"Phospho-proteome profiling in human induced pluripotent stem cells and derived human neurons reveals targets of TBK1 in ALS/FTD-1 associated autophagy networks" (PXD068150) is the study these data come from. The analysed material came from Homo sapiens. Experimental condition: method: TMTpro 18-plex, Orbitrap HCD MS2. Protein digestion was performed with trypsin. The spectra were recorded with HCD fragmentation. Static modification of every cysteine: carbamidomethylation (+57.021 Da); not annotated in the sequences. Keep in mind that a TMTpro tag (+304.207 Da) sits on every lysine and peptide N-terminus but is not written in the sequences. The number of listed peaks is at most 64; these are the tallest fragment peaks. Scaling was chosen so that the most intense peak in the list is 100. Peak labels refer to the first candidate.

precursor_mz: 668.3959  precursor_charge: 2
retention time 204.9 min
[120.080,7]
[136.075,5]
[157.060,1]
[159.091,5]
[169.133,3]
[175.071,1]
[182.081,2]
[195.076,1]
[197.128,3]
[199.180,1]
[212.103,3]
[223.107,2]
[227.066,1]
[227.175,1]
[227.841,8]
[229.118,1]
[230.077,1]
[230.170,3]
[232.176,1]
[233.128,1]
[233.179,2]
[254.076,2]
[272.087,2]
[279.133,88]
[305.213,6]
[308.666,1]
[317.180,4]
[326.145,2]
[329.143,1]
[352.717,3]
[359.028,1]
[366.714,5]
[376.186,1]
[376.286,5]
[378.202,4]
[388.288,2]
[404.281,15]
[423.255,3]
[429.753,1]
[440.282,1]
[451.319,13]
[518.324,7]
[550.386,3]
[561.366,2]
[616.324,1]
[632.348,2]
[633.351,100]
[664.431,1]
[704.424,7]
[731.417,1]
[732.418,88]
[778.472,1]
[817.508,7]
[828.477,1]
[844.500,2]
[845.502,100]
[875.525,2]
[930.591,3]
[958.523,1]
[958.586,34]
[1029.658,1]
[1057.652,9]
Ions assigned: 182.081 (y1 +Y) | 279.133 (y2 +P) | 378.202 (y3 +V) | 404.281 (b1 +V) | 518.324 (b2 +N) | 633.351 (b3 +D) | 732.418 (b4 +V) | 845.502 (b5 +L) | 958.586 (b6 +I) | 1057.652 (b7 +V) | 616.324 (b3-NH3) | 828.477 (b5-NH3) | 376.286 (a1) | 704.424 (a4) | 817.508 (a5) | 930.591 (a6) | 1029.658 (a7) | 169.133 (int VP-CO) | 197.128 (int VP) | 199.180 (int LI-CO) | 227.175 (int LI) | 230.077 (int ND) | 329.143 (int NDV) | 136.075 (Imm-Y) | 305.213 (whole tag)
Leading candidate: VNDVLIVPY
Assignment confidence: 0.99
Error: +0.2 ppm; Matched intensity: 84%; Bond coverage: 8 of 8; From protein: Zinc finger protein 638 (ZNF638, Q14966); Residues: 703-711; Termini: one end was not made by the enzyme